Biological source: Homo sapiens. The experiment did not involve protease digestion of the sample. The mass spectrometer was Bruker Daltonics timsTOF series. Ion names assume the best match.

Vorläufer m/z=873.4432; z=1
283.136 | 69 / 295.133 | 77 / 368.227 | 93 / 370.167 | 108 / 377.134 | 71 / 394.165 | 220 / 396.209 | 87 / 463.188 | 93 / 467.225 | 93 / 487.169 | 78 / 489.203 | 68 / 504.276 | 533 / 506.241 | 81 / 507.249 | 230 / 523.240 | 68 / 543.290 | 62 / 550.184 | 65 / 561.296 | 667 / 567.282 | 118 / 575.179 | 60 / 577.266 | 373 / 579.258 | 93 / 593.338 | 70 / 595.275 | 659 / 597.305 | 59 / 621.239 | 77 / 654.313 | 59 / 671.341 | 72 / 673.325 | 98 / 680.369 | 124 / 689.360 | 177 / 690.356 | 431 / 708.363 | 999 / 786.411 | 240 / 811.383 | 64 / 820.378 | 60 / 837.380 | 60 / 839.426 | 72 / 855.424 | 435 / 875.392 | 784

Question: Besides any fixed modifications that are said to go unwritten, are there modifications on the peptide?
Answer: No modifications to list.

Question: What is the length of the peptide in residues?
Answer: It contains 9 residues.

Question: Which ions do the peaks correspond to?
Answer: y5 504.276, y6 561.296, y7 689.360, y8 786.411, b4 370.167, b5 467.225, b7 595.275, b8 708.363, b6-18 506.241, b7-18 577.266, b8-18 690.356, a7 567.282, a8 680.369, parent-18 855.424, int PQG 283.136

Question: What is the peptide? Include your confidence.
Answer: SPQGPGALF - confident, 99%

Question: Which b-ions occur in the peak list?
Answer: b4, b5, b7 and b8.